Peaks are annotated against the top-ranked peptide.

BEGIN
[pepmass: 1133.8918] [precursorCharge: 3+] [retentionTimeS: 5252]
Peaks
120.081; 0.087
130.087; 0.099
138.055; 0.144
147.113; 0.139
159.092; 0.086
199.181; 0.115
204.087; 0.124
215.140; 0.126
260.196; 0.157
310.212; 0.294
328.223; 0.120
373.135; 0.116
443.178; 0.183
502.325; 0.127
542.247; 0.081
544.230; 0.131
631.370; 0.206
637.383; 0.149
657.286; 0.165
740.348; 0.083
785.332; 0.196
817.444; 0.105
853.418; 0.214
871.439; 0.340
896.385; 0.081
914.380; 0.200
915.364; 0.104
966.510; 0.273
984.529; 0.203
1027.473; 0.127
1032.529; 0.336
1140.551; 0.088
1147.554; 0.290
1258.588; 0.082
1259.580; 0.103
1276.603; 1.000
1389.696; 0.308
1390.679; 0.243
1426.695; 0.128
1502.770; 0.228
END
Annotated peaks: 1276.60: y_10, 871.44: b_8, 1032.53: y_8, 1389.70: y_11, 310.21: b_3-H2O, 1147.55: y_9, 966.51: b_9-H2O, 1502.77: y_12, 853.42: b_8-H2O, 631.37: y_5, 984.53: b_9, 443.18: int PSEE, 260.20: y_2, 147.11: y_1, 1426.70: b_13, 502.33: y_4, 215.14: b_2, 328.22: b_3, 373.14: int DQE, 817.44: y_6, 1259.58: y_10-NH3, 130.09: y_1-NH3, 159.09: imm. W, 1258.59: y_10-H2O, 542.25: int PSEEV
Sequences that fit:
* LTIIGEEDLPSEEVDQELIEDSQWEEILK (very strong, 99%)
Elemental formula: C149H235N33O57
Measured neutral mass: 3398.654 Da
Order taken from the database: L1-T2, I4-D8, P10-E13, V14-E17, S22-Q23, E26-I27

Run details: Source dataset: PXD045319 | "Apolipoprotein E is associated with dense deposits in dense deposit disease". The sample is from Homo sapiens. Enzymatic digestion was performed using trypsin.